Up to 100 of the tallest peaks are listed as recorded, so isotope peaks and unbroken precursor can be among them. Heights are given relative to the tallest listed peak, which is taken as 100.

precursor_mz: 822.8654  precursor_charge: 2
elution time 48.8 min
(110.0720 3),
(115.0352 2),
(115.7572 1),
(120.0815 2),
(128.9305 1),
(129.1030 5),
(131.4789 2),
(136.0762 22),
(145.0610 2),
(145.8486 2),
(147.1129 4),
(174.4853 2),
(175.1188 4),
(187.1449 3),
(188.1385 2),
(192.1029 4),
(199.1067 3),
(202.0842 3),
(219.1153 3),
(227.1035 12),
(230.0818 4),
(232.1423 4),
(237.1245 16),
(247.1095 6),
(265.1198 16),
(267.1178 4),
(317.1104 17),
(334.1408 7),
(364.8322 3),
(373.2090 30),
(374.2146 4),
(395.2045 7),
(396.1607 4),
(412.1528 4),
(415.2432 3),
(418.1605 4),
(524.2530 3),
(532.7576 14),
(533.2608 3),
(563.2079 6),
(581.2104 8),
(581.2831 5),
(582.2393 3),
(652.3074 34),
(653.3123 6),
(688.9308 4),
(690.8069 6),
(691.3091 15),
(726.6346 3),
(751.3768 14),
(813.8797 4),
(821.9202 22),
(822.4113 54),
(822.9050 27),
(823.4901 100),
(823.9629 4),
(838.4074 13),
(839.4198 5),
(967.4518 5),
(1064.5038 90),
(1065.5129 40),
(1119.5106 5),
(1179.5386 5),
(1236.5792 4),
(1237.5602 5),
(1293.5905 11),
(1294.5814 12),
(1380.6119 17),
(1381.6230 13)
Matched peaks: 175.1188 [y(1) +R], 232.1423 [y(2) +G], 395.2045 [y(3) +Y], 524.2530 [y(4) +E], 652.3074 [y(6) +AG], 751.3768 [y(7) +V], 838.4074 [y(8) +S], 967.4518 [y(9) +E], 1064.5038 [y(10) +P], 532.7576 [y(10)²⁺], 1179.5386 [y(11) +D], 1293.5905 [y(13) +GG], 1380.6119 [y(14) +S], 690.8069 [y(14)²⁺], 265.1198 [b(2) +YT], 247.1095 [b(2)-H2O], 334.1408 [b(3)-H2O], 563.2079 [b(6)-H2O], 237.1245 [a(2)], 145.0610 [int SG], 199.1067 [int PE-CO], 202.0842 [int SGG], 227.1035 [int PE], 317.1104 [int SGGD], 136.0762 [imm. Y], 533.2608 [y(10)²⁺ isotope], 653.3123 [y(6) isotope], 1065.5129 [y(10) isotope], 1381.6230 [y(14) isotope]
Peptide: YTSGGDPESVAGEYGR [firm, 99%]
Precursor mass error: +6.0 ppm
Matched intensity: 51%
Bond coverage: 12 of 15
Protein match: Eukaryotic translation initiation factor 3 subunit L (EIF3L, Q9Y262)
Location: 247-262
Residues the ladder does not order: Y1-T2, A11-G12

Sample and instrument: The biological material was derived from Homo sapiens. Fragmentation was carried out by HCD.